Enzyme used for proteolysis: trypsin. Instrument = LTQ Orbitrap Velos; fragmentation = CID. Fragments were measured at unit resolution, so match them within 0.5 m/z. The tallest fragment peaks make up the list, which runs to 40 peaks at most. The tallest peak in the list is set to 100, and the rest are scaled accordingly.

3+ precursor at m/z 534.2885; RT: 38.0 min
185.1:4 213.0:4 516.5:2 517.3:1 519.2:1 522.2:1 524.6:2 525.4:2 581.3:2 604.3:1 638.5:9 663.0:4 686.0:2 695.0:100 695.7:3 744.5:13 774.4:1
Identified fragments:
- 638.5: y12^2+
- 695.0: y13^2+
- 744.5: y14^2+
- 213.0: b2
- 686.0: y13-H2O^2+
- 185.1: a2
Peptide candidates:
* IVINQGLGDATQ(+0.98)DKK	favoured
* IVINQ(+0.98)GLGDATQDKK	outside chance
Measured neutral mass: 1599.844 Da